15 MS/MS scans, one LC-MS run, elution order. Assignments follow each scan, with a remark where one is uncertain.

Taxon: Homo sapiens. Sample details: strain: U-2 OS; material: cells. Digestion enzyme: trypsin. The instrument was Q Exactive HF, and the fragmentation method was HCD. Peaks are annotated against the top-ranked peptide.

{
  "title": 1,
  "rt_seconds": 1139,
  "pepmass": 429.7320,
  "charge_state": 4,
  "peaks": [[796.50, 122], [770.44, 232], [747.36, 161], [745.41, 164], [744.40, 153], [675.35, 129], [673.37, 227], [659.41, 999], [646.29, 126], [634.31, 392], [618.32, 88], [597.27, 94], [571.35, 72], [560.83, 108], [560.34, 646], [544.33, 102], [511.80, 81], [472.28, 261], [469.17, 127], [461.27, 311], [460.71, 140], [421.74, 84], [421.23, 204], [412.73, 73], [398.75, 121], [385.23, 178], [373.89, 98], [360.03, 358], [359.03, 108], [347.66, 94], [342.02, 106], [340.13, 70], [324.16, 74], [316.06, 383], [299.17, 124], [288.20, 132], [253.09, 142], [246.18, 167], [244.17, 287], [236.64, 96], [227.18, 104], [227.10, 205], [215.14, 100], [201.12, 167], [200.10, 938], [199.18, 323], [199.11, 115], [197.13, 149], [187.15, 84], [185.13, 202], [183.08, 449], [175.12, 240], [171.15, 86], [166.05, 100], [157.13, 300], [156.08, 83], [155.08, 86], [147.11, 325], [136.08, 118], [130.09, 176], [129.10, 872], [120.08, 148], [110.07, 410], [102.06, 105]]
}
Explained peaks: 147.11 (y1 +K) | 246.18 (y2 +V) | 472.28 (y4 +PE) | 236.64 (y4++) | 796.50 (y7 +PVK) | 398.75 (y7++) | 511.80 (y9++ +PE) | 373.89 (y10+++ +P) | 253.09 (b2 +HN[Deamidated]) | 340.13 (b3 +S) | 469.17 (b4 +E) | 597.27 (b5 +K) | 347.66 (b6++ +P) | 460.71 (b8++ +PE) | 129.10 (y1-H2O) | 130.09 (y1-NH3) | 102.06 (immonium E) | 110.07 (immonium H)
Top hit: HN[Deamidated]SEKPPEPVKPEVK (confidence 0.98)
Formula: C76H122N20O25

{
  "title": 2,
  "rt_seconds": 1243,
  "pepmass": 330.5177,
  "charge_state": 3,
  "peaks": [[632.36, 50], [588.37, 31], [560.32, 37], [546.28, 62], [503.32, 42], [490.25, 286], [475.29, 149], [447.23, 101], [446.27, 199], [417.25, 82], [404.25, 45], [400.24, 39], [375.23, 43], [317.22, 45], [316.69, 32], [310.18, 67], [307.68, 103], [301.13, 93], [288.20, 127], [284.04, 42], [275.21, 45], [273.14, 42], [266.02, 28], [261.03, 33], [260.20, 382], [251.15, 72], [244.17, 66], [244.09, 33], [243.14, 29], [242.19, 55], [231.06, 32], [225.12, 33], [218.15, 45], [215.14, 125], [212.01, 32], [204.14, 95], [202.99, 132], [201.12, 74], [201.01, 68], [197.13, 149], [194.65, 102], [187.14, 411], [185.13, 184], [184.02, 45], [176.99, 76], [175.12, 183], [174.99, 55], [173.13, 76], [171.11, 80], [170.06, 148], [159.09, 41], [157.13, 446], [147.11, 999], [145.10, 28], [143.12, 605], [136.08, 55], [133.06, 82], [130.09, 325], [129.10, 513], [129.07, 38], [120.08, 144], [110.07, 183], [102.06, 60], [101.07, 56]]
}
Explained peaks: 147.11 (y1 +K) | 275.21 (y2 +K) | 194.65 (y3++ +L) | 503.32 (y4 +D) | 632.36 (y5 +E) | 316.69 (y5++) | 244.09 (b2 +DQ) | 129.10 (y1-H2O) | 130.09 (y1-NH3) | 307.68 (y5-H2O++) | 101.07 (immonium Q) | 102.06 (immonium E)
Top hit: DQLEDLKK with an M+1 precursor (confidence 0.80); or DQEIKDLK with an M+1 precursor (confidence 0.20)
The fragments do not clearly separate these candidates.

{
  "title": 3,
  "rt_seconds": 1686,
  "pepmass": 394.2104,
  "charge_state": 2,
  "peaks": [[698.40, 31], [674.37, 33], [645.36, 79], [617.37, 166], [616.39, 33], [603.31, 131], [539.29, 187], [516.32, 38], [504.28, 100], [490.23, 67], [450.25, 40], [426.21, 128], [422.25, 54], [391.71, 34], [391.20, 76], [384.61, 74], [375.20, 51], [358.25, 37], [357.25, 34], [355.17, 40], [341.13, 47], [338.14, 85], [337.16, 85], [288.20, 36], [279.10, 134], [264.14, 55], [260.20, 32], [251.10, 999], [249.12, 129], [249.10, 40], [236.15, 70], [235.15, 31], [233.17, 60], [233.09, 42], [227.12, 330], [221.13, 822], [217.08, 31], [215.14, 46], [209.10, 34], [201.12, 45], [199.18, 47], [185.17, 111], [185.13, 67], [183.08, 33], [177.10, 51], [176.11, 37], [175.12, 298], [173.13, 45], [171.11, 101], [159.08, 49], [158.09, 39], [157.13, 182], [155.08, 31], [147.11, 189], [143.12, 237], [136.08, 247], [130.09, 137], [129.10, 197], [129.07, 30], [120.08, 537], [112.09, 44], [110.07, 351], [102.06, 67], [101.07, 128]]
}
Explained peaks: 227.12 (y2 +HA) | 355.17 (y3 +Q) | 426.21 (y4 +A) | 539.29 (y5 +L) | 249.12 (b2 +TF) | 209.10 (y2-H2O) | 337.16 (y3-H2O) | 338.14 (y3-NH3) | 221.13 (a2) | 450.25 (LAQH internal) | 101.07 (immonium Q) | 110.07 (immonium H) | 120.08 (immonium F)
Top hit: TFLAQHA (confidence 0.65)

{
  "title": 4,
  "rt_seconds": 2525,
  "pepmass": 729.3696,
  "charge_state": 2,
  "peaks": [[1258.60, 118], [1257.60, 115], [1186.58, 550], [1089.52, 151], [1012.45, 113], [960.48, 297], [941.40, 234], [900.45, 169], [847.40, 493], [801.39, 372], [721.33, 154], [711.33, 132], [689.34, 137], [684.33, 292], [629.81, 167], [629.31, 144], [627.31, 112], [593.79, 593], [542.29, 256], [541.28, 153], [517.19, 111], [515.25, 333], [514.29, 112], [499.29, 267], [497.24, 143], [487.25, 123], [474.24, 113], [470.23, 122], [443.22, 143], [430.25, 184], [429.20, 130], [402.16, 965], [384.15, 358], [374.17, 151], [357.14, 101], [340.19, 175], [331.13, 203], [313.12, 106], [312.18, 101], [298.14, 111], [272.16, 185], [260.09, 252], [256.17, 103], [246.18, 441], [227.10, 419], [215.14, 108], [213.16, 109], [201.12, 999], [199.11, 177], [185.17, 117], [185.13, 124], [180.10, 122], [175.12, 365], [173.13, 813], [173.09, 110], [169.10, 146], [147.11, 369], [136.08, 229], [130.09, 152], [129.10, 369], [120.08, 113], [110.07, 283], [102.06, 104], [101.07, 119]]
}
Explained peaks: 147.11 (y1 +K) | 246.18 (y2 +V) | 627.31 (y5 +HED) | 684.33 (y6 +G) | 847.40 (y7 +Y) | 960.48 (y8 +I) | 1089.52 (y9 +E) | 1186.58 (y10 +P) | 593.79 (y10++) | 1257.60 (y11 +A) | 629.31 (y11++) | 201.12 (b2 +SI) | 272.16 (b3 +A) | 129.10 (y1-H2O) | 130.09 (y1-NH3) | 173.13 (a2) | 169.10 (AP internal) | 185.13 (IA internal) | 199.11 (PE-CO internal) | 227.10 (PE internal) | 298.14 (APE internal) | 340.19 (PEI internal) | 102.06 (immonium E) | 110.07 (immonium H) | 136.08 (immonium Y) | 629.81 (y11++ M+1) | 1258.60 (y11 M+1)
Top hit: SIAPEIYGHEDVK (confidence 0.99)
Formula: C65H100N16O22

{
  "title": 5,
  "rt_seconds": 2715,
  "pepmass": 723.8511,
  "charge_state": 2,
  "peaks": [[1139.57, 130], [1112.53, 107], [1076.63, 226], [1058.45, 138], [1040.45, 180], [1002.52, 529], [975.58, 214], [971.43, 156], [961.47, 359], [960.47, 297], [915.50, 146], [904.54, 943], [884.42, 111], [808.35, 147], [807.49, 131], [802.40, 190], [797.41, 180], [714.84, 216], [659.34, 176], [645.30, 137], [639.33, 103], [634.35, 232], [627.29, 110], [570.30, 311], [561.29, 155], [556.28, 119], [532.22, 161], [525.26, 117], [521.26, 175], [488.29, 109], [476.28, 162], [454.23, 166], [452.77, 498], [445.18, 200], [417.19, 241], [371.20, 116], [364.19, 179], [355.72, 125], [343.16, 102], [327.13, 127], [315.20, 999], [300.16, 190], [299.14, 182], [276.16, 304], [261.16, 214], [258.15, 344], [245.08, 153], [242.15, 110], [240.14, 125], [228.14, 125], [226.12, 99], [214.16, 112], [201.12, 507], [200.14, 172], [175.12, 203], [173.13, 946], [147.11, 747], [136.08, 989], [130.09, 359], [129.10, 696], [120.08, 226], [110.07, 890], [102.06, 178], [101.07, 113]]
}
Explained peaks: 147.11 (y1 +K) | 276.16 (y2 +E) | 476.28 (y4 +SI) | 639.33 (y5 +Y) | 802.40 (y6 +Y) | 915.50 (y7 +L) | 1002.52 (y8 +S) | 1139.57 (y9 +H) | 570.30 (y9++) | 445.18 (b4) | 532.22 (b5 +S) | 645.30 (b6 +L) | 808.35 (b7 +Y) | 971.43 (b8 +Y) | 1058.45 (b9 +S) | 129.10 (y1-H2O) | 130.09 (y1-NH3) | 258.15 (y2-H2O) | 561.29 (y9-H2O++) | 627.29 (b6-H2O) | 1040.45 (b9-H2O) | 417.19 (a4) | 714.84 (precursor-H2O++) | 364.19 (SLY internal) | 102.06 (immonium E) | 110.07 (immonium H) | 136.08 (immonium Y)
Top hit: GSYHSLYYSIEK (confidence 0.99)
Formula: C67H95N15O21

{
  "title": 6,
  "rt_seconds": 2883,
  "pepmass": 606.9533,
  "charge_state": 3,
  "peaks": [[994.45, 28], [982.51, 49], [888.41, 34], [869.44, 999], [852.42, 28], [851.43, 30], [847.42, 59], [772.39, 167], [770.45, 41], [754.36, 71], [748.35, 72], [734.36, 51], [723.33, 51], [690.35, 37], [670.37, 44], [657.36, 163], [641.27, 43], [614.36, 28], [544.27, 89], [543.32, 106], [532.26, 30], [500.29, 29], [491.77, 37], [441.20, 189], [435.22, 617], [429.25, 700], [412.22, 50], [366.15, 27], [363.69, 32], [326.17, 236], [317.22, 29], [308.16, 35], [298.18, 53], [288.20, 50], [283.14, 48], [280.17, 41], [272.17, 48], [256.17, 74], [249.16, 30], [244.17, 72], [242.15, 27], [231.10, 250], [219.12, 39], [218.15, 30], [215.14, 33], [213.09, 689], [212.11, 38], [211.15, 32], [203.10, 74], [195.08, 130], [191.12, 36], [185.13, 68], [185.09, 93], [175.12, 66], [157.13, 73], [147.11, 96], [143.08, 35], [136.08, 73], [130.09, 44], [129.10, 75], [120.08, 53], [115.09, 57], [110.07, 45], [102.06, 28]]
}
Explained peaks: 147.11 (y1 +K) | 317.22 (y3 +GI) | 543.32 (y5 +PE) | 143.08 (b2 +AA) | 242.15 (b3 +V) | 641.27 (b6 +M[Oxidation]HD) | 754.36 (b7 +I) | 129.10 (y1-H2O) | 130.09 (y1-NH3) | 115.09 (a2) | 102.06 (immonium E) | 110.07 (immonium H)
Top hit: AAVM[Oxidation]HDILDM[Dioxidation]MPEGIK (confidence 0.20); or AAVM[Oxidation]HDILDMM[Dioxidation]PEGIK (confidence 0.15)
Positional isomers that this scan does not fully resolve.

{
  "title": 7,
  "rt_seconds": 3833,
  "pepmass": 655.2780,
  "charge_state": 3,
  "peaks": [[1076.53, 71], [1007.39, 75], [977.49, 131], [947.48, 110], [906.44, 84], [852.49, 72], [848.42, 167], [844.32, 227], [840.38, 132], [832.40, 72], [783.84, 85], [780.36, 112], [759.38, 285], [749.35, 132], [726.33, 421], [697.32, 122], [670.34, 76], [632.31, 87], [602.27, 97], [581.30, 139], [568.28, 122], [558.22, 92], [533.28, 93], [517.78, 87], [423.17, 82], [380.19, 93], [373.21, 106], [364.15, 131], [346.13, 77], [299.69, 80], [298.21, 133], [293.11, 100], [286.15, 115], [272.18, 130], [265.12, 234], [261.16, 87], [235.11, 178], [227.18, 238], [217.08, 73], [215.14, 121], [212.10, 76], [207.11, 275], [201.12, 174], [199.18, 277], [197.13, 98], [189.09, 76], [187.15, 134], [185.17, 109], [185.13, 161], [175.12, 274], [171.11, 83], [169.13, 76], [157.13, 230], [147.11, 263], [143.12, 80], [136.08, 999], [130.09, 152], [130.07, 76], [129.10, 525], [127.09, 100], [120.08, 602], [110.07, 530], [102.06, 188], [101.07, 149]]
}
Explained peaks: 147.11 (y1 +K) | 261.16 (y2 +N) | 568.28 (y5 +GSY) | 697.32 (y6 +E) | 844.32 (b7) | 1007.39 (b8 +Y) | 129.10 (y1-H2O) | 130.09 (y1-NH3) | 101.07 (immonium Q) | 102.06 (immonium E) | 110.07 (immonium H) | 136.08 (immonium Y)
Top hit: HPVSLEQYLM[Oxidation]EGSYNK plus an iron(III) ion in place of three protons (+52.911 Da), site not determined (confidence 0.40)

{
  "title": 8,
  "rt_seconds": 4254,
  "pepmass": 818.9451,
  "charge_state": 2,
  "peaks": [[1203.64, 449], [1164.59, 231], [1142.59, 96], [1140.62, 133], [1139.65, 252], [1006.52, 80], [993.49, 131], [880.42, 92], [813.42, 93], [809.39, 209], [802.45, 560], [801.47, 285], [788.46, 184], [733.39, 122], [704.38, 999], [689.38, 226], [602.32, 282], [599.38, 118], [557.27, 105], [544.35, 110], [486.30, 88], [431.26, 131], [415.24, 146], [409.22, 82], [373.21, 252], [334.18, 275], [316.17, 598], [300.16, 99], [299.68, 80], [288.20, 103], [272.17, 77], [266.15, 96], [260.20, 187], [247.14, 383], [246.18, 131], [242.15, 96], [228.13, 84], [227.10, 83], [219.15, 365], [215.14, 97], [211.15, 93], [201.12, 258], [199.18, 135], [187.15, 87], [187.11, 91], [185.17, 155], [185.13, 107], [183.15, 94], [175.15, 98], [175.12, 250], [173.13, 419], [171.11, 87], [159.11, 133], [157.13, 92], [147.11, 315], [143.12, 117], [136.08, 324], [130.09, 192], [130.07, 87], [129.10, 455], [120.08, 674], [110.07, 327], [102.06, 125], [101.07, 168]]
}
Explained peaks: 147.11 (y1 +K) | 373.21 (y3 +PE) | 733.39 (y7) | 880.42 (y8 +M[Oxidation]) | 993.49 (y9 +I) | 1203.64 (y11 +PI) | 602.32 (y11++) | 247.14 (b2 +FV) | 334.18 (b3 +S) | 1164.59 (b11) | 129.10 (y1-H2O) | 130.09 (y1-NH3) | 316.17 (b3-H2O) | 415.24 (b4-H2O) | 219.15 (a2) | 102.06 (immonium E) | 120.08 (immonium F)
Top hit: FVSVPIIM[Oxidation]SSSVPEK with an M+1 precursor (confidence 0.99)
Formula: C74H122N16O23S

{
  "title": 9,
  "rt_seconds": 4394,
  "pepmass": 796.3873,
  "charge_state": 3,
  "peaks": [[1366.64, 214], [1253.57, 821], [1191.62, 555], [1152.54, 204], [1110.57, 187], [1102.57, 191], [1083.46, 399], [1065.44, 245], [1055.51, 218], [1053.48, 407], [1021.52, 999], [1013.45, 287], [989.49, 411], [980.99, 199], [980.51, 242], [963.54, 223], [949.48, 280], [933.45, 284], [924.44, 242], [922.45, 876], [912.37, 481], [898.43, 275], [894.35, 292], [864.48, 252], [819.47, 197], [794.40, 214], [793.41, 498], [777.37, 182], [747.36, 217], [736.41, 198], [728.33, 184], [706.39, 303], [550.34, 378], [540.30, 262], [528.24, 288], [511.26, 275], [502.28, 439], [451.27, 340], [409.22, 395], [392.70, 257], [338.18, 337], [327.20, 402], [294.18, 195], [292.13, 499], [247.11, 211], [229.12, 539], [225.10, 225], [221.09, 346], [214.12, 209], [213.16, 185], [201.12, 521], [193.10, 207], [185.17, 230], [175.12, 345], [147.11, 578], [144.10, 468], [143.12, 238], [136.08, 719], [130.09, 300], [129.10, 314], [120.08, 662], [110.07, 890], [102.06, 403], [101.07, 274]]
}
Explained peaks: no ion series assigned
Top hit: not identified

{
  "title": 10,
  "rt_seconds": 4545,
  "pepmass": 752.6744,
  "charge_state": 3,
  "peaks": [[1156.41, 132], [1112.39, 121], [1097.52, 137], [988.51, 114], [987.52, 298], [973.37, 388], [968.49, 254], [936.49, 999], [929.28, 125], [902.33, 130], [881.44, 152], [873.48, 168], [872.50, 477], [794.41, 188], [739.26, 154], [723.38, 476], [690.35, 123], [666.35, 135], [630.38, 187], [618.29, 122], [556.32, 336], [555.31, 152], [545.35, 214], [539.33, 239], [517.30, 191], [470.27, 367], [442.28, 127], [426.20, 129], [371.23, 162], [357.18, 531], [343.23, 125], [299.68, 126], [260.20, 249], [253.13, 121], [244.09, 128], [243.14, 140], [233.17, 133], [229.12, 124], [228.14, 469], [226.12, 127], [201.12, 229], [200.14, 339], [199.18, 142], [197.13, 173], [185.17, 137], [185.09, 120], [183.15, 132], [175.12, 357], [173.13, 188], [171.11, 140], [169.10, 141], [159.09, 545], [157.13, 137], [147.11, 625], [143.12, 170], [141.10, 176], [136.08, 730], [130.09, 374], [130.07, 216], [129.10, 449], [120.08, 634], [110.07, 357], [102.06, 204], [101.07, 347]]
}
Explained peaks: 147.11 (y1 +K) | 260.20 (y2 +I) | 517.30 (y4 +QE) | 630.38 (y5 +I) | 872.50 (y7 +NQ) | 987.52 (y8 +D) | 169.10 (b2 +AP) | 426.20 (b4 +QE) | 929.28 (b8) | 1156.41 (b11 +IGG) | 129.10 (y1-H2O) | 130.09 (y1-NH3) | 371.23 (y3-H2O) | 141.10 (a2) | 228.14 (IGG internal) | 101.07 (immonium Q) | 102.06 (immonium E) | 136.08 (immonium Y)
Top hit: APQETYADIGGLDNQIQEIK with an iron(III) ion in place of three protons (+52.911 Da); the site is not settled (confidence 0.90)

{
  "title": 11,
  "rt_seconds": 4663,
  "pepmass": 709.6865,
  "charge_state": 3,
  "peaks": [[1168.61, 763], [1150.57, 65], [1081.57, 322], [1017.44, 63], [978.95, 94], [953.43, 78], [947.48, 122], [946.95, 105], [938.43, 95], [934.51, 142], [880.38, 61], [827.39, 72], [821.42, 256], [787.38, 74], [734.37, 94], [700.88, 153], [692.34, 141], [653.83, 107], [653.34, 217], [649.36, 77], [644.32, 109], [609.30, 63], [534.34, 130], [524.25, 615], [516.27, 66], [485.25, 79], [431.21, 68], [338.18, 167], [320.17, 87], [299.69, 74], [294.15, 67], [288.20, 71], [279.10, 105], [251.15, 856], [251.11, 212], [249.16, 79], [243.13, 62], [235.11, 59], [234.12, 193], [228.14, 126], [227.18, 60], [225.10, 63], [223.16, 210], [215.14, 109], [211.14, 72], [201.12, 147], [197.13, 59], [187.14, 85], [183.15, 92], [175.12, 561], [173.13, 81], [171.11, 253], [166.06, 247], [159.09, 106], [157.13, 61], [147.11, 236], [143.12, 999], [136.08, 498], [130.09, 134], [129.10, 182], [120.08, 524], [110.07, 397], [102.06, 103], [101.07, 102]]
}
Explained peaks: 147.11 (y1 +K) | 294.15 (y2 +M[Oxidation]) | 431.21 (y3 +H) | 1017.44 (y8) | 978.95 (y16++) | 171.11 (b2 +GI) | 228.14 (b3 +G) | 129.10 (y1-H2O) | 130.09 (y1-NH3) | 143.12 (a2) | 102.06 (immonium E) | 110.07 (immonium H) | 136.08 (immonium Y) | 159.09 (immonium W)
Top hit: GIGIENIHYLN[Deamidated]DGLWHM[Oxidation]K (confidence 0.50)

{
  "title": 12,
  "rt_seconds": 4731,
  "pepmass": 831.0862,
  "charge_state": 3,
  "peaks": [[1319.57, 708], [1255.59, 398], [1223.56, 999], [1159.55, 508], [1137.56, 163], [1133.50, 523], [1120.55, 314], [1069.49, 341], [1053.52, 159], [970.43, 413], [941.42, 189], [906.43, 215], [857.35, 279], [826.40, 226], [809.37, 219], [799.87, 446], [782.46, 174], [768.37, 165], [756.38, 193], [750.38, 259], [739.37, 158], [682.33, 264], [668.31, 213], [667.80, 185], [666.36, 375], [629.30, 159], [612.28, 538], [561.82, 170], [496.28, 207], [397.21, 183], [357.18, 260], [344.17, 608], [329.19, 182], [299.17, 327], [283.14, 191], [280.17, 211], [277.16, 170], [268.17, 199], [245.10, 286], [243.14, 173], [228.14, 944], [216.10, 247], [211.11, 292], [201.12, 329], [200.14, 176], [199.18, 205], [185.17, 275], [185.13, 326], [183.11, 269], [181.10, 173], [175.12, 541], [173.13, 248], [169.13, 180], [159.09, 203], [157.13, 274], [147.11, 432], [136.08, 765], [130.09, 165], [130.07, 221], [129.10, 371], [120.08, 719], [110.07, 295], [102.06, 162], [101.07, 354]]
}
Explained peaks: 147.11 (y1 +K) | 826.40 (y6) | 941.42 (y7 +N[Deamidated]) | 1069.49 (y8 +Q) | 1223.56 (y10 +PG) | 612.28 (y10++) | 228.14 (b2 +LN) | 299.17 (b3 +A) | 129.10 (y1-H2O) | 130.09 (y1-NH3) | 809.37 (y6-NH3) | 1159.55 (y10-CH4SO) | 667.80 (y11-NH3++) | 211.11 (b2-NH3) | 739.37 (b7-NH3) | 200.14 (a2) | 283.14 (QPG internal) | 329.19 (TNI internal) | 357.18 (NIE internal) | 101.07 (immonium Q) | 102.06 (immonium E) | 110.07 (immonium H) | 120.08 (immonium F) | 668.31 (y11-NH3++ M+1)
Top hit: LNATNIELATVQPGQN[Deamidated]FHM[Oxidation]FTK (confidence 0.90)
Formula: C110H171N29O35S

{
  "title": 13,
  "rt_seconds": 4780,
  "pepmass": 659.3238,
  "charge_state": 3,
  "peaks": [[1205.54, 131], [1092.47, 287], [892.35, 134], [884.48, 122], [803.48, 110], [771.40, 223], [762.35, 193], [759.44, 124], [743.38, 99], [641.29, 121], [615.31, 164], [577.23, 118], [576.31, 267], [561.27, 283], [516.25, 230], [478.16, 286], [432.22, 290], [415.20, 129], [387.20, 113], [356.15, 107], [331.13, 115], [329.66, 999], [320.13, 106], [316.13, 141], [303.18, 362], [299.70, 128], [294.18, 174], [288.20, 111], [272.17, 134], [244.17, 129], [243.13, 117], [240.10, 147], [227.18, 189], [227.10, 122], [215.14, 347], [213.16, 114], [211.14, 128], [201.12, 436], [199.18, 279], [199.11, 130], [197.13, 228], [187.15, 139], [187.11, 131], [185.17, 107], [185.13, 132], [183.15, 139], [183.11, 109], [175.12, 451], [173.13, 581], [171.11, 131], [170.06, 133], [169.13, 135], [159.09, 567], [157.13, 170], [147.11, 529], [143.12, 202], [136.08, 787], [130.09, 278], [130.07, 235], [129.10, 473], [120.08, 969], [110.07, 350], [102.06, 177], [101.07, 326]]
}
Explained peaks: 175.12 (y1 +R) | 303.18 (y2 +Q) | 432.22 (y3 +E) | 561.27 (y4 +E) | 329.66 (y5++ +P) | 771.40 (y6 +I) | 884.48 (y7 +L) | 201.12 (b2 +SL) | 387.20 (b3 +W) | 516.25 (b4 +E) | 615.31 (b5 +V) | 762.35 (b6 +M[Oxidation]) | 1092.47 (b9 +QSD) | 1205.54 (b10 +L) | 415.20 (y3-NH3) | 641.29 (y5-NH3) | 183.11 (b2-H2O) | 173.13 (a2) | 331.13 (QSD internal) | 356.15 (PEE internal) | 478.16 (M[Oxidation]QSD internal) | 101.07 (immonium Q) | 102.06 (immonium E) | 159.09 (immonium W)
Top hit: SLWEVM[Oxidation]QSDLIPEEQR (confidence 0.99)
Formula: C85H134N22O30S

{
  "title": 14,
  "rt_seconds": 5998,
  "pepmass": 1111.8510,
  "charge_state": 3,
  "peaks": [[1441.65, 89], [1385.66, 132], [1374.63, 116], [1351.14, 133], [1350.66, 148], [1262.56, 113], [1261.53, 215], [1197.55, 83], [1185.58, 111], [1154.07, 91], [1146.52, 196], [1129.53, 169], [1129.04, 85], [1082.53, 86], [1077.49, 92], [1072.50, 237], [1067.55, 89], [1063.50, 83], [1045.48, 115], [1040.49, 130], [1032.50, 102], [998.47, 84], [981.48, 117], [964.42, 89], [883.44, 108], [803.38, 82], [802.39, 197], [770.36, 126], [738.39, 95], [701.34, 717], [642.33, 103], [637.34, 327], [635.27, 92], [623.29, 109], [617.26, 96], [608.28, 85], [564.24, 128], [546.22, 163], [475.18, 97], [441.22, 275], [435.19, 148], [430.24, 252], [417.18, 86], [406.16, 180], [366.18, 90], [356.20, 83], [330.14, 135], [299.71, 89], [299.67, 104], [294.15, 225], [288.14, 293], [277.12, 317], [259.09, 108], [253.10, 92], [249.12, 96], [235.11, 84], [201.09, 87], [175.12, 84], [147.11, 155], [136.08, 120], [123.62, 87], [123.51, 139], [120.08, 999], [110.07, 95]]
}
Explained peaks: 147.11 (y1 +K) | 294.15 (y2 +M[Oxidation]) | 441.22 (y3 +F) | 701.34 (y5 +PY) | 802.39 (y6 +T) | 1045.48 (y8 +NE) | 1146.52 (y9 +T) | 1261.53 (y10 +D) | 1374.63 (y11 +L) | 1072.50 (y17++) | 1129.04 (y18++ +I) | 1185.58 (y19++ +L) | 1385.66 (y23++) | 435.19 (b4) | 564.24 (b5 +E) | 635.27 (b6 +A) | 964.42 (b9 +SNQ) | 1077.49 (b10 +L) | 277.12 (y2-NH3) | 637.34 (y5-CH4SO) | 738.39 (y6-CH4SO) | 981.48 (y8-CH4SO) | 1082.53 (y9-CH4SO) | 1197.55 (y10-CH4SO) | 1040.49 (y17-CH4SO++) | 1063.50 (y17-H2O++) | 1441.65 (y24-NH3++) | 288.14 (b3-H2O) | 417.18 (b4-H2O) | 546.22 (b5-H2O) | 617.26 (b6-H2O) | 201.09 (EA internal) | 235.11 (SF internal) | 253.10 (N[Deamidated]H internal) | 259.09 (EE internal) | 356.20 (NQL internal) | 366.18 (IN[Deamidated]H internal) | 406.16 (FEE internal) | 110.07 (immonium H) | 120.08 (immonium F) | 136.08 (immonium Y)
Top hit: ASFEEASNQLIN[Deamidated]HIEQFLDTNETPYFM[Oxidation]K (confidence 0.75); or ASFEEASNQLINHIEQ[Deamidated]FLDTNETPYFM[Oxidation]K (confidence 0.15)
Positional isomers that this scan does not fully resolve.

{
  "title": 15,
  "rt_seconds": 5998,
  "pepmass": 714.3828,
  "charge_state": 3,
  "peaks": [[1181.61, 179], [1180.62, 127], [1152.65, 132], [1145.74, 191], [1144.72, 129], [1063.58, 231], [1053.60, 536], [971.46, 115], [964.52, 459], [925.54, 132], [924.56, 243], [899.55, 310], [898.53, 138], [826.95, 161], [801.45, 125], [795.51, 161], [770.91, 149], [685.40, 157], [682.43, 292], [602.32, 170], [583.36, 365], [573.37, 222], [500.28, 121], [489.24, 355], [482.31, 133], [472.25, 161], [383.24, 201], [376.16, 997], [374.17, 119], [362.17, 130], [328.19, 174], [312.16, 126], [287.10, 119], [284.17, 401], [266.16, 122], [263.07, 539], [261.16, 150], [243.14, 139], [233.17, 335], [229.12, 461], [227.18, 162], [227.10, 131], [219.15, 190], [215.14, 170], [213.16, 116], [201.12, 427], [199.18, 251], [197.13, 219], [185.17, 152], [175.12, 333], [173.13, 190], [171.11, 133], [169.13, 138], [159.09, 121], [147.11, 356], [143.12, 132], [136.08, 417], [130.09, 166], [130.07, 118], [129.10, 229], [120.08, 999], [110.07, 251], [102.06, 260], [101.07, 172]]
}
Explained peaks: 147.11 (y1 +K) | 284.17 (y2 +H) | 383.24 (y3 +V) | 482.31 (y4 +V) | 583.36 (y5 +T) | 682.43 (y6 +V) | 795.51 (y7 +L) | 924.56 (y8 +E) | 1053.60 (y9 +E) | 826.95 (y15++) | 263.07 (b2 +M[Oxidation]D) | 376.16 (b3 +I) | 489.24 (b4 +L) | 602.32 (b5 +L) | 129.10 (y1-H2O) | 130.09 (y1-NH3) | 266.16 (y2-H2O) | 312.16 (b3-CH4SO) | 971.46 (b9-H2O) | 287.10 (N[Deamidated]GN internal) | 102.06 (immonium E) | 110.07 (immonium H)
Top hit: M[Oxidation]DILLN[Deamidated]GNTVEELVTVVHK (confidence 0.80); or M[Oxidation]DILLNGN[Deamidated]TVEELVTVVHK (confidence 0.15)
Positional isomers that this scan does not fully resolve.